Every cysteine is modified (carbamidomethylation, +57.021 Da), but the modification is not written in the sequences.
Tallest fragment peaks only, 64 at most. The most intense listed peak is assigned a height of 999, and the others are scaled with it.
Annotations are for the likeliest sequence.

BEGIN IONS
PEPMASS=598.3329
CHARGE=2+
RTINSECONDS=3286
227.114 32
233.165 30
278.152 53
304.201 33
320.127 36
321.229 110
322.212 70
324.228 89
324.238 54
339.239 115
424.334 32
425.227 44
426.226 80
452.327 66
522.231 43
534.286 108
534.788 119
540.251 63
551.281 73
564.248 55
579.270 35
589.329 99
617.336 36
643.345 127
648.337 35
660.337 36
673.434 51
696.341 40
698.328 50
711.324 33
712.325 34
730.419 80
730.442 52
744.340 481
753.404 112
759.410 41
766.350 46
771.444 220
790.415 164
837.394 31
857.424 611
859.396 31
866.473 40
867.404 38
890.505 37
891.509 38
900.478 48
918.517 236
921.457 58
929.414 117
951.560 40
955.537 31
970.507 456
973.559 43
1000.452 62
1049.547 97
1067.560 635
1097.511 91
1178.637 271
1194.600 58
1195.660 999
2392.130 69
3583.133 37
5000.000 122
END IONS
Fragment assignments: 278.152: y2 +MK, 425.227: y3 +F, 540.251: y4 +D, 744.340: y6 +FG, 857.424: y7 +I, 970.507: y8 +I, 1067.560: y9 +P, 534.286: y9++, 339.239: b3 +KPI, 452.327: b4 +I, 771.444: b7 +FGD, 918.517: b8 +F, 1049.547: b9 +M, 522.231: y4-H2O, 579.270: y5-H2O, 321.229: b3-H2O, 322.212: b3-NH3, 589.329: p-H2O++, 1195.660: p, 320.127: int. FGD, 324.228: int. PII, 643.345: int. PIIFGD, 534.788: y9++ isotope
Peptide: KPIIFGDFMK 0.99
Modified residues: none
Theoretical neutral mass: 1194.6471 Da
Error: +3.5 ppm
Cleavages seen: 8 of 9
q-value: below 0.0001
Residues the ladder does not order: F5-G6

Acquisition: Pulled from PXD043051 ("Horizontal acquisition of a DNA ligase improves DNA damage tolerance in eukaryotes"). Origin (species): Adineta vaga. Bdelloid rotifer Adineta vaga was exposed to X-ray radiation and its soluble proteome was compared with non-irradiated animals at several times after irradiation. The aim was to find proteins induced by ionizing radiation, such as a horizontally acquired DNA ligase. Sample details: material: whole animal soluble protein extract. The proteins had been digested by trypsin. Acquired on timsTOF Pro.